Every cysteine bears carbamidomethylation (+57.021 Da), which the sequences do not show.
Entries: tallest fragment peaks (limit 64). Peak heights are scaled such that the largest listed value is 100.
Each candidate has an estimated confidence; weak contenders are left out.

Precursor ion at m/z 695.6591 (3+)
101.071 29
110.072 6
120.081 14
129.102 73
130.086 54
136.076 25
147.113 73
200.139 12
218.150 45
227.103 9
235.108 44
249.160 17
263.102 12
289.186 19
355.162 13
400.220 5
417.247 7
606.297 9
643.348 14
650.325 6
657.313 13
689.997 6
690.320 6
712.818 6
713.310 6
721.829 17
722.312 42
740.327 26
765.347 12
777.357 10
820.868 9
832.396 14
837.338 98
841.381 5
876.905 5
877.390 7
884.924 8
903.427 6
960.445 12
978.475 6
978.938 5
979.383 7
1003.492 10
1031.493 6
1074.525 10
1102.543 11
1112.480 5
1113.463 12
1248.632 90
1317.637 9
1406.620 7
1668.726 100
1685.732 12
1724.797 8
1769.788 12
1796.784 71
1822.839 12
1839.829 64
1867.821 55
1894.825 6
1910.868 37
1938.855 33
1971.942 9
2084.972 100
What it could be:
* DFSESRN[Deamidated]NRFSTPEQAAK - good, 85%
* DFSESR[Deamidated]NNRFSTPEQAAK - speculative, 5%
The fragments leave the site open.
Modified residues: deamidation on N7; Formula: C87H133N27O33; Calculated monoisotopic mass: 2083.9559 Da; Mass error: -0.2 ppm; Intensity explained: 77%; Bond coverage: 9 of 17; Order not fixed by the main ion series: S3-R6, N8-T12, P13-E14
Peak labels, assuming the first: Q immonium 101.07; F immonium 120.08; y1-H2O 129.10; y1-NH3 130.09; y1 147.11; y2-H2O 200.14; y2 218.15; int. PE 227.10; a2 235.11; b2 263.10; y3 289.19; int. PEQ 355.16; y4-NH3 400.22; y4 417.25; y6 643.35; y17+++ 657.31; b12-H2O++ 712.82; b12-NH3++ 713.31; b6 722.31; b7 837.34; y16-NH3++ 903.43; y11 1248.63; b14 1668.73; b15 1796.78; a16 1839.83; b16 1867.82; a17 1910.87; b17 1938.86; prec 2084.97

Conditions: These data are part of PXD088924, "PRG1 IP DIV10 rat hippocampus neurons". Organism: Rattus norvegicus. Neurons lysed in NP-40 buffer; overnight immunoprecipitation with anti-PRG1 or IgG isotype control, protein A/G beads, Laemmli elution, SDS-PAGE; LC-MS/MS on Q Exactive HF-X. Proteolytic enzyme: trypsin. Spectra from Q Exactive HF-X. Fragment peaks have been charge-reduced to 1+ wherever their charge could be determined.